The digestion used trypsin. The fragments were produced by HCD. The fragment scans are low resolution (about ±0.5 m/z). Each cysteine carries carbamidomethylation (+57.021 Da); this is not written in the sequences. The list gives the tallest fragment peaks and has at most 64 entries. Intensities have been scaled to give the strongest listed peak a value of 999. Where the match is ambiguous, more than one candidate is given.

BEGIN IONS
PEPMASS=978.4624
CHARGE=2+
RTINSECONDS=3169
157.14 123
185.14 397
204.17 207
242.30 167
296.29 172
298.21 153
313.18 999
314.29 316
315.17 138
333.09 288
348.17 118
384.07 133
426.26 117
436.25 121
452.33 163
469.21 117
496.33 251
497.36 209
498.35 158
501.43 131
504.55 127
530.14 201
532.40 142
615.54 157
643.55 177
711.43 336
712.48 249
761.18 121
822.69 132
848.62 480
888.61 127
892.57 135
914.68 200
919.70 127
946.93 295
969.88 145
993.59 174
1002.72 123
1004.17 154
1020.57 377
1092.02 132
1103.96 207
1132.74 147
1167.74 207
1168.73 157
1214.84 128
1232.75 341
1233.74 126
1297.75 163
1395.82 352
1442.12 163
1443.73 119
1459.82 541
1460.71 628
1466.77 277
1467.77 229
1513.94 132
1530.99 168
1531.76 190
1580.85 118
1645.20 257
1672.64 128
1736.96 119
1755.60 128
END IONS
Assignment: ALQLAYEM(ox)TAHNTYEGK 99%
Chemical formula: C85H130N22O29S
Monoisotopic mass: 1954.9095 Da
Matched intensity: 39%
Backbone bonds with an ion: 9 of 16
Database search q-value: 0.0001
Protein: Uncharacterized protein (DR_2207, Q9RSB8)
Protein positions: 12-28
Protein's organism: Deinococcus radiodurans
Precursor neutral mass: 1954.910 Da
Order taken from the database: A1-L2, Y6-M8, T9-A10, N12-T13, Y14-E15, G16-K17
Annotation:
m/z 157.14: a2
m/z 185.14: b2
m/z 204.17: y2
m/z 296.29: b3-17
m/z 313.18: b3
m/z 426.26: b4
m/z 496.33: y4
m/z 497.36: b5
m/z 643.55: b6-17
m/z 711.43: y6
m/z 822.69: y14(2+)
m/z 848.62: y7
m/z 1020.57: y9
m/z 1443.73: b13-17
m/z 1459.82: y12
m/z 1460.71: b13